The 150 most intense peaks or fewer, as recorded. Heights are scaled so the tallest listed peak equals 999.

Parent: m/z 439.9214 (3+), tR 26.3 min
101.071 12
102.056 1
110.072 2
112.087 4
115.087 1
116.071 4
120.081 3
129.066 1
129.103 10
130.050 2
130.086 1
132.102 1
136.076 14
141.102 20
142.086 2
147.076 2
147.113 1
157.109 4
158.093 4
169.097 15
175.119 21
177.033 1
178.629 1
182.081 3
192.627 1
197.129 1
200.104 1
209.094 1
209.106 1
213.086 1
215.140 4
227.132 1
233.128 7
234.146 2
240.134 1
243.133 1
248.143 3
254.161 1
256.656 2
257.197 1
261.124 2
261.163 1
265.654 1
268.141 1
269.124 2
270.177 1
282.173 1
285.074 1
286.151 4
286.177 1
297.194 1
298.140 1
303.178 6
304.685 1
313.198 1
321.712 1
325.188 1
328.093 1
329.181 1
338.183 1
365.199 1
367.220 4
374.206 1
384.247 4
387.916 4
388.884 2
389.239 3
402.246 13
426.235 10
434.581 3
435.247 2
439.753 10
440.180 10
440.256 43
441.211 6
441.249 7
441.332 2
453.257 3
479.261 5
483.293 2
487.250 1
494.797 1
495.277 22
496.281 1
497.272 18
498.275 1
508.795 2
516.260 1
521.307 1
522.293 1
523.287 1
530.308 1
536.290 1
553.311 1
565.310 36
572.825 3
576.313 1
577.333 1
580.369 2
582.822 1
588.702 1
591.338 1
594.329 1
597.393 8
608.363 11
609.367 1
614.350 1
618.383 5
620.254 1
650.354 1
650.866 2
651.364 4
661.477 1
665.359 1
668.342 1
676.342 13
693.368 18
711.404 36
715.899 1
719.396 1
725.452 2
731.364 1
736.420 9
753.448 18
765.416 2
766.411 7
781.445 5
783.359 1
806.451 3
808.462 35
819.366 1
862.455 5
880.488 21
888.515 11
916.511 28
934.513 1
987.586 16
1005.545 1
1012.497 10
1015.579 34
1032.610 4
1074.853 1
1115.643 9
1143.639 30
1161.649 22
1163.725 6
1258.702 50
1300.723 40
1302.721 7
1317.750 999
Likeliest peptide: RRAQLQYVQR
Certainty: 99%
Other possibilities: n/a
Mods: none
Monoisotopic mass: 1316.7426 Da
Precursor mass error: -0.1 ppm
Intensity explained: 73%
Bond coverage: 9 of 9
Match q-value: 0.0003
Taxon: Homo sapiens
Observed mass: 1316.742 Da
Residues the ladder does not order: none
Ion assignments: 101.071 imm Q | 112.087 imm R-NH3 | 136.076 imm Y | 157.109 b2^2+ | 158.093 y1-NH3 | 175.119 y1 | 192.627 b3^2+ | 248.143 b4-NH3^2+ | 256.656 b4^2+ | 286.151 y2-NH3 | 303.178 y2 | 304.685 b5-NH3^2+ | 313.198 b5^2+ | 367.220 b3-NH3 | 384.247 b3 | 402.246 y3 | 495.277 b4-NH3 | 496.281 b4-NH3 iso1 | 565.310 y4 | 608.363 b5-NH3 | 609.367 b5-NH3 iso1 | 676.342 y5-NH3 | 693.368 y5 | 725.452 a6 | 736.420 b6-NH3 | 753.448 b6 | 806.451 y6 | 888.515 a7 | 916.511 b7 | 934.513 y7 | 987.586 a8 | 1005.545 y8 | 1015.579 b8 | 1115.643 a9 | 1143.639 b9 | 1161.649 y9 | 1317.750 prec

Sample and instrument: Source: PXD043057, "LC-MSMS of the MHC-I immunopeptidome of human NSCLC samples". Source organism: Homo sapiens. Conditions of this sample: material: lung tumor tissue; clinical group: non-small cell lung carcinoma; extract: MHC class I immunoprecipitation (W6/32), eluted peptides. Protease: none. MS/MS acquired on orbitrap.